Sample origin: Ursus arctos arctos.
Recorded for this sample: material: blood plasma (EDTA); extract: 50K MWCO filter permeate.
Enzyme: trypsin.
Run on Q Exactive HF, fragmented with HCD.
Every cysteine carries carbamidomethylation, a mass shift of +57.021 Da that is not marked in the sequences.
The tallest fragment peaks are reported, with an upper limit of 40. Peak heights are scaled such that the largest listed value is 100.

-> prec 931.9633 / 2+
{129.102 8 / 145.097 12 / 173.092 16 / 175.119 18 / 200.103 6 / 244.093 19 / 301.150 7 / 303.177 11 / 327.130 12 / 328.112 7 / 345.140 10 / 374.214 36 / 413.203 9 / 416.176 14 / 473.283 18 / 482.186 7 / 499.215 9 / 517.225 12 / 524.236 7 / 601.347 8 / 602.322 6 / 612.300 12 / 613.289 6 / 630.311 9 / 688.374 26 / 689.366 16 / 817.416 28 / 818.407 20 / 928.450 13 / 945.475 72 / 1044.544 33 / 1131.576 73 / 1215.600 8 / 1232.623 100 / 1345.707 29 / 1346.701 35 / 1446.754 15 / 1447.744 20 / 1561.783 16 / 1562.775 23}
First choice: TAQDTLTSVQESQVAQR isolated at M+1
How sure: high, 90%
Not ruled out: n/a
Matched intensity: 88%; Bonds covered: 15 of 16; Protein: Apolipoprotein C-III (APOC3, A0A452S109); Position in protein: 42-58; Stretches of unproven order: T1-A2
Ions assigned: [(175.12, "y1"), (303.18, "y2"), (374.21, "y3"), (473.28, "y4"), (601.35, "y5"), (688.37, "y6"), (817.42, "y7"), (945.48, "y8"), (1044.54, "y9"), (1131.58, "y10"), (1232.62, "y11"), (1345.71, "y12"), (1446.75, "y13"), (1561.78, "y14"), (173.09, "b2"), (301.15, "b3"), (416.18, "b4"), (517.23, "b5"), (630.31, "b6"), (928.45, "y8-NH3"), (1215.60, "y11-NH3"), (499.22, "b5-H2O"), (612.30, "b6-H2O"), (613.29, "b6-NH3"), (145.10, "a2"), (200.10, "internal-AQ"), (244.09, "internal-QD"), (327.13, "internal-QDT-H2O"), (345.14, "internal-QDT"), (1346.70, "y12 13C"), (1562.78, "y14 13C")]